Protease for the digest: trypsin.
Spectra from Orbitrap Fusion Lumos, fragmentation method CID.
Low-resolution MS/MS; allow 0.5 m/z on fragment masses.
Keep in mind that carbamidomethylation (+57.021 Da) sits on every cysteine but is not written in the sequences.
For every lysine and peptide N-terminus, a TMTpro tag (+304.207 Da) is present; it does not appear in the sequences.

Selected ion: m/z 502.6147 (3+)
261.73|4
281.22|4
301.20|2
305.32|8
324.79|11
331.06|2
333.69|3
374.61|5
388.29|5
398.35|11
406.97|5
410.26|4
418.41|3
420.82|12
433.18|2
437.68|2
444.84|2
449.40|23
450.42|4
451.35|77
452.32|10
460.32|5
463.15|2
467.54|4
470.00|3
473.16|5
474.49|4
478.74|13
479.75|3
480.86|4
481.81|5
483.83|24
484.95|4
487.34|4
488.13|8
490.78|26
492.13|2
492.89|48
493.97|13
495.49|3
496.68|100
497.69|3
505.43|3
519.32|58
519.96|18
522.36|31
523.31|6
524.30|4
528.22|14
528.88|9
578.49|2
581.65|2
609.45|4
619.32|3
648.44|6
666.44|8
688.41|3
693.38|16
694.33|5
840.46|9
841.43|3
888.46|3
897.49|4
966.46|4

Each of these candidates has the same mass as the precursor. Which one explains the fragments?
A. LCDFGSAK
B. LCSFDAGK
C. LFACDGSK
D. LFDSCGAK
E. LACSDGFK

Option A, LCDFGSAK.

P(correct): 0.99
Labelled peaks: 496.68 prec-H2O^3; 451.35 y(1); 519.32 b(7)-H2O^2; 492.89 b(6)^2; 522.36 y(2); 483.83 b(6)-H2O^2; 449.40 b(5)^2; 693.38 b(3); 528.22 b(7)^2; 420.82 b(4)^2; 324.79 y(4)-H2O^2; 398.35 y(5)-H2O^2; 452.32 y(1) 13C; 840.46 b(4); 666.44 y(4); 523.31 y(2) 13C; 694.33 b(3) 13C; 897.49 b(5); 609.45 y(3); 966.46 b(6)-H2O; 841.43 b(4) 13C; 418.41 b(1); 333.69 y(4)^2; 578.49 b(2)